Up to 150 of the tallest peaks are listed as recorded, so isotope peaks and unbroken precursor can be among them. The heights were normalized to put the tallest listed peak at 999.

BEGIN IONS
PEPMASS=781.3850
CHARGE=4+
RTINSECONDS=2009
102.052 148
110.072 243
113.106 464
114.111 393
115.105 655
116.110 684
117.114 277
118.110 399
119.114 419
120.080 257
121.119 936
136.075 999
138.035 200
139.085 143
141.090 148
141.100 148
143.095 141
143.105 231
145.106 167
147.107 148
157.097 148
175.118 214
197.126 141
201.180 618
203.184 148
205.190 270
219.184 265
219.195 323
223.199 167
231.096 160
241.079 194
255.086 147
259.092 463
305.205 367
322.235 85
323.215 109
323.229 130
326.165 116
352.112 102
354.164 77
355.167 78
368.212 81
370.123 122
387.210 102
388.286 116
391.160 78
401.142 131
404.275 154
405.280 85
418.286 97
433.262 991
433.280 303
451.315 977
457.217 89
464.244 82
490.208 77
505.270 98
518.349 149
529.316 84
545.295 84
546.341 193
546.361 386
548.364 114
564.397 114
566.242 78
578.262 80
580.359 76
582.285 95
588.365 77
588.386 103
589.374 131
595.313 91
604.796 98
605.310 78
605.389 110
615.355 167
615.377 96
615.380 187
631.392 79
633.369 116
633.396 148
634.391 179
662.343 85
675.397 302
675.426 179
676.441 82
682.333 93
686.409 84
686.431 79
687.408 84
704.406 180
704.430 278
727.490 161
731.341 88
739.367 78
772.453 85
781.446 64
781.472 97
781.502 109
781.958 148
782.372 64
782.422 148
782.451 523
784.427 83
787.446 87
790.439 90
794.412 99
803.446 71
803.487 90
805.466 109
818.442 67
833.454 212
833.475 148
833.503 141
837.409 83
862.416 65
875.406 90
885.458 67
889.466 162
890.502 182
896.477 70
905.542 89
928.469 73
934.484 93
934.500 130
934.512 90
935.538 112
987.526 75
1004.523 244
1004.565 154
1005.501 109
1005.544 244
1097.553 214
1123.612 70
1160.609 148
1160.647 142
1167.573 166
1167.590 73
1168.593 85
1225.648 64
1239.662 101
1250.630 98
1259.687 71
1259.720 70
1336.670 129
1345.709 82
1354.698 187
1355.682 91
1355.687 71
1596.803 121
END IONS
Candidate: [iTRAQ8plex]-QLSAEGNYTEEELEQYMQSHK[iTRAQ8plex], 0.99
Mods: an iTRAQ 8-plex tag on the N-terminus and an iTRAQ 8-plex tag on K21 | Theoretical neutral mass: 3121.5124 Da | Share of listed intensity explained: 38% | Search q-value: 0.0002 | Precursor neutral mass: 3121.511 Da | Stretches of unproven order: T9-E11, E12-L13
Fragment assignments: Imm-H 110.072; reporter ion 113.106; reporter ion 114.111; reporter ion 115.105; reporter ion 116.110; reporter ion 117.114; reporter ion 118.110; reporter ion 119.114; reporter ion 121.119; Imm-Y 136.075; b1 433.280; y1 451.315; b2 546.361; y2 588.386; y7-NH3^2 604.796; a3 605.389; b3-H2O 615.377; b3 633.396; y3 675.397; b4-H2O 686.409; b4 704.430; y4 803.487; b5 833.475; b6 890.502; y5 934.512; b7-NH3 987.526; b7 1004.523; y6 1097.553; b8 1167.573; y7 1225.648; b9-H2O 1250.630; y8-H2O 1336.670; y8 1354.698; y10 1596.803

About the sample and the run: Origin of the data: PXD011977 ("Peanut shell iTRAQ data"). The sample analysed here came from Arachis hypogaea. Conditions of this sample: run type: fraction series; material: shell; extract: high-pH reversed-phase peptide fraction; itraq channels: mixed treatment conditions. Peptides were produced with trypsin as the protease. Spectra from TripleTOF 5600.